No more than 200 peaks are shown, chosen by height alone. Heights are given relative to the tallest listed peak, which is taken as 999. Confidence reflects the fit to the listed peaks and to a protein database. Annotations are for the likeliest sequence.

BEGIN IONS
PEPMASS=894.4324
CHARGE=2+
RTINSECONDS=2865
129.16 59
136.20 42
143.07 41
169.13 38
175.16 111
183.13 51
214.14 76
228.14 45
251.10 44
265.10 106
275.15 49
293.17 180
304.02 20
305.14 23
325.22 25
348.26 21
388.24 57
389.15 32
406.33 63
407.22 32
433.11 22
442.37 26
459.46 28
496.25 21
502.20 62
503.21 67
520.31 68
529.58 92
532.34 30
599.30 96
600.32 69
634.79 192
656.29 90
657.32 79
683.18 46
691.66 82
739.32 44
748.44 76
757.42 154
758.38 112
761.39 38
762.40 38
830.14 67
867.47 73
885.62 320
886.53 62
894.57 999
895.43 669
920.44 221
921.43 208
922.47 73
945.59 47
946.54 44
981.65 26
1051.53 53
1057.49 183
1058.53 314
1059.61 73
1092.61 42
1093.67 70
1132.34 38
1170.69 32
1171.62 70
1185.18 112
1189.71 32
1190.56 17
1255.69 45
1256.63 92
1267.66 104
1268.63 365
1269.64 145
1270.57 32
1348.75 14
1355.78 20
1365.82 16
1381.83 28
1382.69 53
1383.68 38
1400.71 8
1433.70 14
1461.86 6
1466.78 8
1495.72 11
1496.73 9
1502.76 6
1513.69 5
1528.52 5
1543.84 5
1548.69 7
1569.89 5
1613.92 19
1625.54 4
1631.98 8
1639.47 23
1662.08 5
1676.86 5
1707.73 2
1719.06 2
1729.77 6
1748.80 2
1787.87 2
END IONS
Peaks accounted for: no assignments
Possible sequences: unassigned
Observed mass: 1786.850 Da

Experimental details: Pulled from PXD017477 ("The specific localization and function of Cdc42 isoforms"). Organism of origin: Homo sapiens. The study asks whether the two splice isoforms of CDC42, the ubiquitous (CDC42u) and the brain isoform (CDC42b), bind different partners. GFP-tagged constitutively active forms of each isoform, and a GFP-only control, were expressed in HEK cells and pulled down with GFP-Trap beads. Co-precipitated proteins were identified by LC-MS/MS with 4 replicates per condition. Sample details: strain: HEK; material: cell lysate; extract: GFP-Trap immunoprecipitation, on-bead trypsin/LysC digest; time: 2 days after transfection. Digestion of the proteins employed trypsin. Run on Orbitrap Fusion, fragmented with HCD. MS2 resolution: low (0.5 m/z tolerance).